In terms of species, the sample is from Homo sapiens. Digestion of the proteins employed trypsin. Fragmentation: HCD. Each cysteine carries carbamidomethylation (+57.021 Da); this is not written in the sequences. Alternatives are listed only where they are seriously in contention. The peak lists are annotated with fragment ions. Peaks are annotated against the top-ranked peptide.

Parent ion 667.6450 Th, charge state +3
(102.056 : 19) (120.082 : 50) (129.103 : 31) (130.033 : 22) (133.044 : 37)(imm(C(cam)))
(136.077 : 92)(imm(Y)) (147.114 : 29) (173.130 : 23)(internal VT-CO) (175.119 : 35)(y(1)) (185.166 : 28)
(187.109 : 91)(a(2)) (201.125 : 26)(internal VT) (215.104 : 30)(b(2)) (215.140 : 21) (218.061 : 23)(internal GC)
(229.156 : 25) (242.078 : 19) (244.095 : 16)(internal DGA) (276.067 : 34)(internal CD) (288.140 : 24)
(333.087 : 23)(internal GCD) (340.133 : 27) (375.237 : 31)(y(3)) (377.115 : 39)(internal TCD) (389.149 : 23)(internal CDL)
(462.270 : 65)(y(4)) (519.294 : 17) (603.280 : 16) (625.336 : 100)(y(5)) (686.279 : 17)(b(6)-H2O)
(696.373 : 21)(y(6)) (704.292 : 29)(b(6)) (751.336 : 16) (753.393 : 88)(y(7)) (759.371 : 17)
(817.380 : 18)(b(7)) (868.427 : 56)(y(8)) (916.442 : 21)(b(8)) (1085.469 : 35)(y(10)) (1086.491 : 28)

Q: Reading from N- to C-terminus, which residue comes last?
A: It is arginine (R).

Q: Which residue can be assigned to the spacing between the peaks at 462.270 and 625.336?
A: The spacing of 163.066 matches tyrosine (Y), whose residue mass is 163.063.

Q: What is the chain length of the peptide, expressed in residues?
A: A total of 18 residues.

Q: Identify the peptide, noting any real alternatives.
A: DVTCDLIVGCDGAYSTVR (very strong, 99%)

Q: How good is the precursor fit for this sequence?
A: Calculation gives m/z 667.6399, hence an error of +7.6 ppm.

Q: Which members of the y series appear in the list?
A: y1, y3, y4, y5, y6, y7, y8 and y10.

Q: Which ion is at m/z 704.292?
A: Ion b(6) is the peak at m/z 704.292: the first 6 residues (DVTCDL), charge 1+.